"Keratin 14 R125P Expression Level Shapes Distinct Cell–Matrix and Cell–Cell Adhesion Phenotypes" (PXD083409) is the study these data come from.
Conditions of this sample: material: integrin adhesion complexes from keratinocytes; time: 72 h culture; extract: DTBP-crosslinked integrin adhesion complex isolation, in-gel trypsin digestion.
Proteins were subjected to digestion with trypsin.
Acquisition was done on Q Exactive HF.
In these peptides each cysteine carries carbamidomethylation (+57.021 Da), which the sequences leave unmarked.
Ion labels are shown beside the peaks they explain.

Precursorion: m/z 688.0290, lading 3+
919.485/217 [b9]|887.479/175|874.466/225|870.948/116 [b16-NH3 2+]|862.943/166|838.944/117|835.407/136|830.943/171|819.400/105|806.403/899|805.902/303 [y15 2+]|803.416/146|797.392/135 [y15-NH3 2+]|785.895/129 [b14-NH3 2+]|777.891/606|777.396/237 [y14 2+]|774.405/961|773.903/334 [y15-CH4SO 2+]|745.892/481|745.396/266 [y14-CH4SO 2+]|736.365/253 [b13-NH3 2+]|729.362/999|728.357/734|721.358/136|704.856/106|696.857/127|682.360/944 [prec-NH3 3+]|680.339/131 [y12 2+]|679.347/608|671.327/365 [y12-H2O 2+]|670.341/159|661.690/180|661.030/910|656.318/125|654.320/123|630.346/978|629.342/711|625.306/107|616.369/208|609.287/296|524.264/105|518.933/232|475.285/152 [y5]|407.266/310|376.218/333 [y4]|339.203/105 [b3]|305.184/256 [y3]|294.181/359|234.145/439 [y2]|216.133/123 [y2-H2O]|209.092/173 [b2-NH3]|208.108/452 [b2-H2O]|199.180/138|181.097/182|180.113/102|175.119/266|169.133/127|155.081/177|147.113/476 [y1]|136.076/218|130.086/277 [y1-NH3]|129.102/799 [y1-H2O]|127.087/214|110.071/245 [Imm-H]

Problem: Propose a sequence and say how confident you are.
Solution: QPLLGPPESM[Oxidation]REHVVAASK [near certain]

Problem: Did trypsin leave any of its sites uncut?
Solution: The chain stayed uncut after R11, which makes 1.

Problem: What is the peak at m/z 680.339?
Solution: Identity of m/z 680.339: y12 2+ - the last 12 residues (ESMREHVVAASK), charge 2+.

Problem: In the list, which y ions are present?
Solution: y1, y2, y3, y4, y5, y12, y14 and y15.